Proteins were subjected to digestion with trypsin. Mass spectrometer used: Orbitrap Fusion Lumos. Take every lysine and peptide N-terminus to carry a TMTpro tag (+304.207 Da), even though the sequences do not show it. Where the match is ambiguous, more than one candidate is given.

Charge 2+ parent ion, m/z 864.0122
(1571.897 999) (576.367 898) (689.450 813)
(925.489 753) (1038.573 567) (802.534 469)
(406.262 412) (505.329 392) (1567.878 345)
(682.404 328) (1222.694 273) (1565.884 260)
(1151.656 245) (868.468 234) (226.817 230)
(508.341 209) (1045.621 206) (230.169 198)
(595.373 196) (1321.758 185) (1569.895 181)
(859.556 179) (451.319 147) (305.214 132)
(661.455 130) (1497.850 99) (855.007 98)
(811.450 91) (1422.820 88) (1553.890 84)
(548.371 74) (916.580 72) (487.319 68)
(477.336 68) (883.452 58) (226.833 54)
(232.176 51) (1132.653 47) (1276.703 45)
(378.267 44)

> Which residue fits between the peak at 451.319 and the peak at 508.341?
With a residue mass of 57.021, glycine (G) matches the gap of 57.022.

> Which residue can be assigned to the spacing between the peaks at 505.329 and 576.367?
The separation is 71.038, consistent with alanine (A) at residue mass 71.037.

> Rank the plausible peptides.
  TVAILGGESSGK | 99%

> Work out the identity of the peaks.
451.319 → y_1
508.341 → y_2
595.373 → y_3
682.404 → y_4
811.450 → y_5
868.468 → y_6
925.489 → y_7
1038.573 → y_8
1151.656 → y_9
1222.694 → y_10
1321.758 → y_11
406.262 → b_1
505.329 → b_2
576.367 → b_3
689.450 → b_4
802.534 → b_5
859.556 → b_6
916.580 → b_7
1045.621 → b_8
1132.653 → b_9
1276.703 → b_11
487.319 → b_2-H2O
378.267 → a_1
477.336 → a_2
548.371 → a_3
661.455 → a_4
855.007 → parent-H2O++
305.214 → intact tag

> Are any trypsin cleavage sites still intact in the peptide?
None.

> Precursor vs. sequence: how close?
The computed m/z is 864.0134; the error is therefore -1.4 ppm.